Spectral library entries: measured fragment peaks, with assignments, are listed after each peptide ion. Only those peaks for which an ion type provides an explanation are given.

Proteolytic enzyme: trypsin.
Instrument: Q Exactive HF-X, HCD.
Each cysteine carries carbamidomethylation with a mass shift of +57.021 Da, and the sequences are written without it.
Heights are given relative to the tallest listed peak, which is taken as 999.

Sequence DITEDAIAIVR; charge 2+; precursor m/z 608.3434
201.126(999) = a2+;
987.561(502) = y9+;
757.468(453) = y7+;
458.315(277) = y4+;
229.122(262) = b2+;
886.512(245) = y8+;
642.440(222) = y6+;
187.147(208) = internal IT-CO;
571.401(185) = y5+;
231.101(161) = internal TE;
203.106(124) = internal TE-CO;
215.142(123) = internal IT;
346.129(115) = internal TED;
175.122(100) = y1+;
312.160(92) = b3-H2O+;
330.171(81) = b3+;
274.191(78) = y2+;
387.277(73) = y3+;
417.166(54) = internal TEDA;
213.090(38) = internal TE-H2O;
599.339(37) = precursor-H2O++;
441.205(28) = b4-H2O+
Certainty: 99%

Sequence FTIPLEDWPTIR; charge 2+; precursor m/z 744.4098
1126.604(999) = y9+;
563.806(672) = y9++;
231.116(394) = b2-H2O+;
672.392(353) = y5+;
916.466(292) = y7+;
249.127(291) = b2+;
183.152(225) = internal IP-CO;
344.202(206) = b3-H2O+;
211.147(200) = internal IP;
486.310(198) = y4+;
787.422(177) = y6+;
1029.551(139) = y8+;
120.083(122) = imm F;
221.132(115) = a2+;
455.219(105) = internal PLED;
175.122(88) = y1+;
620.350(87) = y10++;
340.192(83) = internal PLE;
1239.695(37) = y10+;
641.299(37) = internal PLEDW;
215.143(35) = internal TI;
159.094(35) = imm W;
554.802(33) = y9-H2O++
Certainty: 99%

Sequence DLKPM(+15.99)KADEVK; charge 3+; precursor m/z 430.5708
129.104(999) = y1-H2O+;
201.126(659) = a2+;
467.245(457) = y8++;
531.295(328) = y9++;
147.115(280) = y1+;
246.185(249) = y2+;
435.246(185) = y8-CH4SO++;
130.088(147) = y1-NH3+;
561.296(137) = y5+;
409.237(131) = precursor-CH4SO+++;
499.294(109) = y9-CH4SO++;
392.228(96) = y10+++;
490.255(71) = y4+;
688.306(68) = internal PM(+15.99)KADE;
229.122(66) = b2+;
689.396(63) = y6+;
242.188(58) = internal LK;
458.241(58) = b8++;
245.099(55) = internal PM(+15.99);
501.290(48) = internal KPM(+15.99)K;
228.174(47) = y2-H2O+;
357.220(47) = b3+;
587.837(38) = y10++
Certainty: 99%

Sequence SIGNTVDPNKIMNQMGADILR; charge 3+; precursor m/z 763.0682
173.131(999) = a2+;
201.126(471) = b2+;
644.383(390) = y6+;
800.931(369) = y14++;
775.425(287) = y7+;
1044.037(238) = y19++;
199.184(198) = internal IL-CO;
1017.531(177) = y9+;
1148.576(176) = y10+;
858.445(163) = y15++;
212.106(121) = internal PN;
1035.527(118) = y19-NH3++;
101.073(114) = imm Q;
401.292(113) = y3+;
958.506(106) = y17++;
354.182(102) = b4-H2O+;
792.419(100) = y14-NH3++;
340.203(96) = internal PNK;
903.485(92) = y8+;
227.179(92) = internal IL;
175.122(89) = y1+;
1261.651(88) = y11+
Certainty: 99%